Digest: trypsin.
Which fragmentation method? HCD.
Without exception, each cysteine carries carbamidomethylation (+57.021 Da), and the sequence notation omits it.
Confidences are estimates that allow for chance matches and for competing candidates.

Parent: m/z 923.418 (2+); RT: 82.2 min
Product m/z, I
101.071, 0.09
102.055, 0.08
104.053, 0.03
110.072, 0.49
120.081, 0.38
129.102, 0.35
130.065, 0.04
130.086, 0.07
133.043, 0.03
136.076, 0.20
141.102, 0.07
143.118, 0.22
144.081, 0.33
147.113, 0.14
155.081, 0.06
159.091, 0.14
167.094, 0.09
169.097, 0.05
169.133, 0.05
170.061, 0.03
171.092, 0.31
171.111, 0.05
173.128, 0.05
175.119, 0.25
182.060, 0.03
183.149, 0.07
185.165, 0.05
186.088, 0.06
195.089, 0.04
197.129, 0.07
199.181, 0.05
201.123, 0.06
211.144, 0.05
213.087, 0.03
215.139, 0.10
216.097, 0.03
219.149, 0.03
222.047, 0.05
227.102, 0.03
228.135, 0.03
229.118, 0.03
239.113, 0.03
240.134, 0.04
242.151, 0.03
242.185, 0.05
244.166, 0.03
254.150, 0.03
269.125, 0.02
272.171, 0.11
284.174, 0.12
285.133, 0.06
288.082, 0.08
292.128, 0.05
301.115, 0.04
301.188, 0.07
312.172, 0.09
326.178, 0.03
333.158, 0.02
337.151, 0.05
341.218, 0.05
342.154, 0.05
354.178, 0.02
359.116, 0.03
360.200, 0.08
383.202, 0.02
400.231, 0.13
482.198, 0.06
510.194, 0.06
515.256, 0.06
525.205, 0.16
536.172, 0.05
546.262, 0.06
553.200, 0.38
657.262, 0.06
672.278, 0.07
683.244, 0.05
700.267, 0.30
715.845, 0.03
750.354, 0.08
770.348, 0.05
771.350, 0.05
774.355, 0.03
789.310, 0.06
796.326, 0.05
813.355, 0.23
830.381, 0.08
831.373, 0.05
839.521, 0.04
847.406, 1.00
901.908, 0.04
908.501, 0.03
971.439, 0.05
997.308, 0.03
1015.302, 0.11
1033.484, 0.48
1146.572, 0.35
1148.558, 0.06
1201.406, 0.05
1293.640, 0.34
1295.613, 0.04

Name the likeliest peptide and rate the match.
#1 [Carbamyl]-DEAGHFLWPGFGENAR (prob. 0.99)

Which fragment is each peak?
102.055 imm. E | 110.072 imm. H | 120.081 imm. F | 155.081 internal-PG | 159.091 imm. W | 167.094 internal-GH-CO | 175.119 y1 | 186.088 internal-NA | 195.089 internal-GH | 285.133 internal-HF | 288.082 b2 | 301.115 internal-GEN | 342.154 internal-GHF | 359.116 b3 | 360.200 y3 | 525.205 a5 | 546.262 y5 | 553.200 b5 | 672.278 a6 | 700.267 b6 | 715.845 y12^2 | 750.354 y7 | 813.355 b7 | 830.381 y8-NH3 | 847.406 y8 | 1033.484 y9 | 1146.572 y10 | 1293.640 y11

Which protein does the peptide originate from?
Phosphoenolpyruvate carboxykinase [GTP], mitochondrial (PCK2, Q16822), residues 538 to 553.

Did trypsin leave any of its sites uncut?
Zero.

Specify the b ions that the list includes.
b2, b3, b5, b6 and b7.